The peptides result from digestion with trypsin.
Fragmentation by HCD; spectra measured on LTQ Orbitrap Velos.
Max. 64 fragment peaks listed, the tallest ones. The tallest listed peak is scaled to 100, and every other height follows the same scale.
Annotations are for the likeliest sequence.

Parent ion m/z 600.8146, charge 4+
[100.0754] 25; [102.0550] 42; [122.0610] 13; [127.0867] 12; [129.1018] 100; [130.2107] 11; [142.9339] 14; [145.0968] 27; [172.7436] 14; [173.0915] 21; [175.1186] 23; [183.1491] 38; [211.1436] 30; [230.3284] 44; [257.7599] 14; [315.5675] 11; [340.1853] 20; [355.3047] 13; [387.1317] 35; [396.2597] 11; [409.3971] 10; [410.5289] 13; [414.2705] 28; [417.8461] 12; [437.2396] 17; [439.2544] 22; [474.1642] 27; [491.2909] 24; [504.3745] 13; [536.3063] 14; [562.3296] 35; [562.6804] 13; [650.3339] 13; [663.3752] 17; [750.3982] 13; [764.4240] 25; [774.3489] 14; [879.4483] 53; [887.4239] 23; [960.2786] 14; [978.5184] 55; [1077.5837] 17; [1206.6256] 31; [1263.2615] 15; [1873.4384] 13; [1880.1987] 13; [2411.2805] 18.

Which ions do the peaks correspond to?
y1: 175.1186
y4: 491.2909
y5: 562.3296
y6: 663.3752
y7: 764.4240
y8: 879.4483
y9: 978.5184
y10: 1077.5837
y11: 1206.6256
b2: 173.0915
b4: 414.2705
b8: 887.4239
b4-H2O: 396.2597
a2: 145.0968
internal PLE: 340.1853
internal PC(cam)E: 387.1317
internal PPLE: 437.2396
internal PLEV: 439.2544
internal PC(cam)ES: 474.1642
internal PPLEV: 536.3063
Imm-E: 102.0550

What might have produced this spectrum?
ATKIPC(cam)ESPPLEVVDTTASTKR, probability 99%

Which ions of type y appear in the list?
y1, y4, y5, y6, y7, y8, y9, y10 and y11.

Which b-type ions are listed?
b2, b4 and b8.

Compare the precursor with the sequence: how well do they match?
From the calculated m/z, 600.8164, an error of -3.1 ppm follows.

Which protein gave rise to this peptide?
Proliferation marker protein Ki-67 (MKI67, P46013), residues 2701 to 2722.